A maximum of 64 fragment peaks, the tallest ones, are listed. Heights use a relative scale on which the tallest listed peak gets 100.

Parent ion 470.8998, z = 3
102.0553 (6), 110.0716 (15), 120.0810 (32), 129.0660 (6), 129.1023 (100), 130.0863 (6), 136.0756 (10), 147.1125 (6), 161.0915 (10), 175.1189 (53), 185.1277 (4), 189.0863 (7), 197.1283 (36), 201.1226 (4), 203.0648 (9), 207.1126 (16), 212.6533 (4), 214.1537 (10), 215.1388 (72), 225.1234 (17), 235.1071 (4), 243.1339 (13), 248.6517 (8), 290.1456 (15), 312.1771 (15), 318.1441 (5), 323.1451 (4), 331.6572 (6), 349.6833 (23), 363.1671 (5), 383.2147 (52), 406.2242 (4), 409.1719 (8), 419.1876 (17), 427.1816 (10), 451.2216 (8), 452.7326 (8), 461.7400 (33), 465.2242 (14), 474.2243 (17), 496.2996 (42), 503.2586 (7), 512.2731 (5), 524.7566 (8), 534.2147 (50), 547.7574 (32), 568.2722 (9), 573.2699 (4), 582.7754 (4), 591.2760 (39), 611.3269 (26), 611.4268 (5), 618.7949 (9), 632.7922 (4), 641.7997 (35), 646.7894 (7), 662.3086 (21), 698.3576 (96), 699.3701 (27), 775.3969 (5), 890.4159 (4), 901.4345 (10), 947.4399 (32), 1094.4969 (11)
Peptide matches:
1. KTSFGS[Formyl]LKDEDR - strong
Precursor mass error: -0.8 ppm | Explained intensity: 35% | Protein: NADH dehydrogenase [ubiquinone] flavoprotein 1, mitochondrial (Ndufv1, Q91YT0) | Residues: 29-40 | Protein's organism: Mus musculus
What each peak is:
102.0553 6 imm. E
110.0716 15 ?
120.0810 32 imm. F
129.0660 6 ?
129.1023 100 ?
130.0863 6 ?
136.0756 10 ?
147.1125 6 ?
161.0915 10 ?
175.1189 53 y1
185.1277 4 ?
189.0863 7 ?
197.1283 36 ?
201.1226 4 ?
203.0648 9 ?
207.1126 16 ?
212.6533 4 ?
214.1537 10 ?
215.1388 72 ?
225.1234 17 ?
235.1071 4 ?
243.1339 13 ?
248.6517 8 ?
290.1456 15 y2
312.1771 15 ?
318.1441 5 ?
323.1451 4 y5-NH3²⁺
331.6572 6 y5²⁺
349.6833 23 ?
363.1671 5 ?
383.2147 52 ?
406.2242 4 ?
409.1719 8 ?
419.1876 17 y3
427.1816 10 ?
451.2216 8 ?
452.7326 8 ?
461.7400 33 ?
465.2242 14 parent-NH3³⁺
474.2243 17 y8²⁺
496.2996 42 ?
503.2586 7 b5-H2O
512.2731 5 ?
524.7566 8 ?
534.2147 50 y4
547.7574 32 y9²⁺
568.2722 9 ?
573.2699 4 ?
582.7754 4 ?
591.2760 39 y10²⁺
611.3269 26 ?
611.4268 5 ?
618.7949 9 b11²⁺
632.7922 4 y11-H2O²⁺
641.7997 35 y11²⁺
646.7894 7 ?
662.3086 21 y5
698.3576 96 ?
699.3701 27 ?
775.3969 5 y6
890.4159 4 y7
901.4345 10 ?
947.4399 32 y8
1094.4969 11 y9

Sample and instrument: The sample was prepared from Mus musculus. Experimental condition: genotype: wild type; material: heart; extract: integral membrane fraction (carbonate-extracted); time: adult. Cleaved with trypsin.